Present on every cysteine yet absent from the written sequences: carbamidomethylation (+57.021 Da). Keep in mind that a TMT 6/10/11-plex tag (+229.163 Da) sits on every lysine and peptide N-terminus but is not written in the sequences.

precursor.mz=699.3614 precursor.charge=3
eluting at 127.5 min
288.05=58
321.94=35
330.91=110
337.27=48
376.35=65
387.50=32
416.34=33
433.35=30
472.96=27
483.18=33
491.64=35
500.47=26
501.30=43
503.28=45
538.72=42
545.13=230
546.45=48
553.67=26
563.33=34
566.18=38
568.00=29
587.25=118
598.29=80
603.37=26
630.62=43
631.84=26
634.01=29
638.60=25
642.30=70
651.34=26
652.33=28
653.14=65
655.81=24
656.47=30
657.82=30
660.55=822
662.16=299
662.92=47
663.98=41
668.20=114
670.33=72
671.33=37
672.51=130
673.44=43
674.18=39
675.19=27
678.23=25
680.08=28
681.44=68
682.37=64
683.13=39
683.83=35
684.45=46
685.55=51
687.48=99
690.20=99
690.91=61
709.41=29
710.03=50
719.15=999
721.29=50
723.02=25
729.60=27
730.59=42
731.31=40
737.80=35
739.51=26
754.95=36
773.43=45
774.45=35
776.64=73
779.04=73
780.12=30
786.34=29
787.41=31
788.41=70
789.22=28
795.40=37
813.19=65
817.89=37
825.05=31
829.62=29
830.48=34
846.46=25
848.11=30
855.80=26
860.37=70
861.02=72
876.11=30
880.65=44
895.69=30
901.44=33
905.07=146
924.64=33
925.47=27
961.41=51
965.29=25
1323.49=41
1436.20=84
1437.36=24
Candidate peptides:
* EWPPPEDDQLPFGALR (confidence 99%)
Modified residues: only the fixed ones
Theoretical neutral mass: 2095.0577 Da
Explained intensity: 42%
Backbone bonds with an ion: 7 of 15
Observed mass: 2095.062 Da
Order not shown by the fragments: E1-W2, P3-E6, F12-A14, L15-R16
Matched peaks:
719.15 → b10 2+
660.55 → y6
662.16 → b9 2+
545.13 → b2
905.07 → b14 2+
330.91 → y6 2+ or a1
288.05 → y2
773.43 → y7
1323.49 → b9
563.33 → y5
901.44 → y8
965.29 → b6

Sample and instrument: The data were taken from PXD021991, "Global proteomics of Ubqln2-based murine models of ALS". Species listed for the study: Homo sapiens and Mus musculus. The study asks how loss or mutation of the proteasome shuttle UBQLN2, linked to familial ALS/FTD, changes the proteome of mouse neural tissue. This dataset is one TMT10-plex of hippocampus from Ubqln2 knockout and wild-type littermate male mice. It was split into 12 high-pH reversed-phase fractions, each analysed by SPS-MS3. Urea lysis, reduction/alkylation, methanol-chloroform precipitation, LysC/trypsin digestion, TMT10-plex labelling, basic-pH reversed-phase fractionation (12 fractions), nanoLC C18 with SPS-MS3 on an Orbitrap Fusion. Digested with trypsin. Peptides were fragmented with CID. Fragments were measured at unit resolution, so match them within 0.5 m/z.